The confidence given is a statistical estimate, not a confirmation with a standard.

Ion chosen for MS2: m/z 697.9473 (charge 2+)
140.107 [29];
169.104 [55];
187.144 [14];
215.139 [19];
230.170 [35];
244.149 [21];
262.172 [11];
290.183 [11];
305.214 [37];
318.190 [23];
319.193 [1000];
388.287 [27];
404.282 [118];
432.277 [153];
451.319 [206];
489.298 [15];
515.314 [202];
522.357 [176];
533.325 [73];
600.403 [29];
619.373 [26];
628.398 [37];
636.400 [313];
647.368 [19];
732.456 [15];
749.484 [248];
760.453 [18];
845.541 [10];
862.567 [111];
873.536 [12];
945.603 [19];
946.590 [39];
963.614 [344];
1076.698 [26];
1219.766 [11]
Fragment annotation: 305.21 whole tag, 404.28 b1, 451.32 y1, 515.31 b2-H2O, 522.36 y2, 533.33 b2, 619.37 y3-NH3, 628.40 b3-H2O, 636.40 y3, 732.46 y4-NH3, 749.48 y4, 845.54 y5-NH3, 862.57 y5, 873.54 b5
Leading candidate: (+304.21)-VELLNAK(+304.21)
Estimated confidence: strong
PTMs: a TMTpro tag on the N-terminus and a TMTpro tag on K7
Molecular formula: C51[13C]14H113N11[15N]4O17
Theoretical neutral mass: 1393.8790 Da
Precursor error: +0.8 ppm
Explained intensity: 45%

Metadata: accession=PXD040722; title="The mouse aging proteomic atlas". Organism(s): Mus musculus. Conditions of this sample: strain: C57BL/6J; genotype: wild type; mixed in run: ages 6, 15, 24 and 30 months. Enzymatic digestion was performed using trypsin. Acquisition was done on Orbitrap Fusion Lumos.